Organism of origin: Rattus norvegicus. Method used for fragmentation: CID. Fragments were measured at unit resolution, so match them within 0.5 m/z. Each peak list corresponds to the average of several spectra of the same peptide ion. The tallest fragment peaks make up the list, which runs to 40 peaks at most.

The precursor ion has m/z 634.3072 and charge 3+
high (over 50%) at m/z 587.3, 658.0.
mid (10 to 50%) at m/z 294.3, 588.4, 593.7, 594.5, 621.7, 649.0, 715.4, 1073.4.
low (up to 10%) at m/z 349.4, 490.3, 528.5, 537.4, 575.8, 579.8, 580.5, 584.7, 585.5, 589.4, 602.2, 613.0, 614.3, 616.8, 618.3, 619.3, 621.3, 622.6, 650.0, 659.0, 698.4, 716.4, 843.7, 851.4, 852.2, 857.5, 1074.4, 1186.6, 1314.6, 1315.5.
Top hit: SAESLHMTSELQPSLDR
Certainty: good
Explained intensity: 73%; Taxon: Rattus norvegicus
Annotated peaks: 294.3 = y5 2+, 490.3 = y4, 537.4 = b10 2+, 584.7 = b11-H2O 2+, 587.3 = y5, 588.4 = y5 13C, 593.7 = b11 2+, 649.0 = b12-H2O 2+, 658.0 = b12 2+, 715.4 = y6, 716.4 = y6 13C, 857.5 = b8, 1073.4 = b10, 1074.4 = b10 13C, 1186.6 = b11, 1314.6 = b12, 1315.5 = b12 13C